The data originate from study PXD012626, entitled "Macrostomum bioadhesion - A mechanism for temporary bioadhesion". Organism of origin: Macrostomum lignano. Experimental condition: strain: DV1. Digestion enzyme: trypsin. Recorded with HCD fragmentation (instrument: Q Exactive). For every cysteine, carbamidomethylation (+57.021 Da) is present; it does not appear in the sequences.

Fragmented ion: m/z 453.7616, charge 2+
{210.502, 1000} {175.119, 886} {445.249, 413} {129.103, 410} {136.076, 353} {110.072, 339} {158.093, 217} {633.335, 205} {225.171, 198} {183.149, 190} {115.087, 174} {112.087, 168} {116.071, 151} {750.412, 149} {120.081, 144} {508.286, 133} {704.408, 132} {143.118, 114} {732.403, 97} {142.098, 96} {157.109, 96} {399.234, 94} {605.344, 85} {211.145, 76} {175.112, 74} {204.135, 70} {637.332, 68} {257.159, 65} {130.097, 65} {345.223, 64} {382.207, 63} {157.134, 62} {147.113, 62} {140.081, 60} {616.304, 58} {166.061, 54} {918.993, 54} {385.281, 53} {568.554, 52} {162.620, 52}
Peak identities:
* 112.09 = imm(R-NH3)
* 136.08 = imm(Y)
* 157.11 = y(1)-H2O+
* 158.09 = y(1)-NH3+
* 175.12 = y(1)+
* 257.16 = y(2)-NH3+
* 345.22 = y(3)+
* 382.21 = b(3)-NH3+
* 399.23 = b(3)+
* 445.25 = prec-NH3++
* 508.29 = y(4)+
* 605.34 = a(5)+
* 616.30 = b(5)-NH3+
* 633.34 = b(5)+
* 637.33 = y(5)+
* 704.41 = a(6)+
* 732.40 = b(6)+
* 750.41 = y(6)+
Ranking:
1. RLEYAVR | 0.99
Modifications: none
Calculated monoisotopic mass: 905.5083 Da
Error: +0.4 ppm
Bond coverage: 6 of 6
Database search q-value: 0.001
Precursor neutral mass: 905.509 Da